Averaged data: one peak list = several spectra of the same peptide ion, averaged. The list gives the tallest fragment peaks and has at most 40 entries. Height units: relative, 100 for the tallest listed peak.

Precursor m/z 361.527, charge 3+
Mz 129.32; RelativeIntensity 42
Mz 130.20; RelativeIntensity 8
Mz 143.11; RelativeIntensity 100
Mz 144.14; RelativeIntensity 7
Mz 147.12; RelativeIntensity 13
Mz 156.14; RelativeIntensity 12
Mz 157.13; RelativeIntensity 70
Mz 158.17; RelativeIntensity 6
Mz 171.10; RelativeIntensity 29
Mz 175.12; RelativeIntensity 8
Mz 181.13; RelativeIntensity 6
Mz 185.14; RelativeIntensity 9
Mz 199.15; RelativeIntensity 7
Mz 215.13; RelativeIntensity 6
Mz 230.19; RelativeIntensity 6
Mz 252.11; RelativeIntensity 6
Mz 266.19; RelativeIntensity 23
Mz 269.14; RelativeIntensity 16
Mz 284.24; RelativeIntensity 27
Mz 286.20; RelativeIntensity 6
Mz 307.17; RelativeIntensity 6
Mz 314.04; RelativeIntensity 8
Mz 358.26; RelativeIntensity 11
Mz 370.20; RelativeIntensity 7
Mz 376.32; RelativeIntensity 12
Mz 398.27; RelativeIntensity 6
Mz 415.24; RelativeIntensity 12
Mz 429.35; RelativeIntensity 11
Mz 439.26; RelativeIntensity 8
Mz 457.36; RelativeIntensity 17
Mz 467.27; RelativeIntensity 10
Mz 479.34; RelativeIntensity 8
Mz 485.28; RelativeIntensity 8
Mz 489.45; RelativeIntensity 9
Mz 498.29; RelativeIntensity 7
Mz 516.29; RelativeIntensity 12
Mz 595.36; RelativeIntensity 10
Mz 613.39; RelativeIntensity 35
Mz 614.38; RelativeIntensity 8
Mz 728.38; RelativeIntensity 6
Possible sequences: {"AIGLDPTMHK": 0.99}
Molecular formula: C47H79N13O14S | Calculated monoisotopic mass: 1081.5590 Da | Backbone bonds with an ion: 7 of 9
Ions assigned:
Mz 129.32; RelativeIntensity 42; assignment unassigned
Mz 130.20; RelativeIntensity 8; assignment unassigned
Mz 143.11; RelativeIntensity 100; assignment unassigned
Mz 144.14; RelativeIntensity 7; assignment unassigned
Mz 147.12; RelativeIntensity 13; assignment y1
Mz 156.14; RelativeIntensity 12; assignment unassigned
Mz 157.13; RelativeIntensity 70; assignment a2
Mz 158.17; RelativeIntensity 6; assignment unassigned
Mz 171.10; RelativeIntensity 29; assignment unassigned
Mz 175.12; RelativeIntensity 8; assignment unassigned
Mz 181.13; RelativeIntensity 6; assignment unassigned
Mz 185.14; RelativeIntensity 9; assignment b2
Mz 199.15; RelativeIntensity 7; assignment unassigned
Mz 215.13; RelativeIntensity 6; assignment unassigned
Mz 230.19; RelativeIntensity 6; assignment unassigned
Mz 252.11; RelativeIntensity 6; assignment unassigned
Mz 266.19; RelativeIntensity 23; assignment y2-18
Mz 269.14; RelativeIntensity 16; assignment unassigned
Mz 284.24; RelativeIntensity 27; assignment y2
Mz 286.20; RelativeIntensity 6; assignment unassigned
Mz 307.17; RelativeIntensity 6; assignment y5^2+
Mz 314.04; RelativeIntensity 8; assignment unassigned
Mz 358.26; RelativeIntensity 11; assignment unassigned
Mz 370.20; RelativeIntensity 7; assignment unassigned
Mz 376.32; RelativeIntensity 12; assignment unassigned
Mz 398.27; RelativeIntensity 6; assignment y3-17
Mz 415.24; RelativeIntensity 12; assignment y3
Mz 429.35; RelativeIntensity 11; assignment unassigned
Mz 439.26; RelativeIntensity 8; assignment unassigned
Mz 457.36; RelativeIntensity 17; assignment unassigned
Mz 467.27; RelativeIntensity 10; assignment unassigned
Mz 479.34; RelativeIntensity 8; assignment unassigned
Mz 485.28; RelativeIntensity 8; assignment unassigned
Mz 489.45; RelativeIntensity 9; assignment unassigned
Mz 498.29; RelativeIntensity 7; assignment y4-18
Mz 516.29; RelativeIntensity 12; assignment y4
Mz 595.36; RelativeIntensity 10; assignment y5-18
Mz 613.39; RelativeIntensity 35; assignment y5
Mz 614.38; RelativeIntensity 8; assignment y5 iso1
Mz 728.38; RelativeIntensity 6; assignment y6

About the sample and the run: Organism: Zea mays. Precursor fragmentation: HCD. Low-resolution MS/MS; allow 0.5 m/z on fragment masses.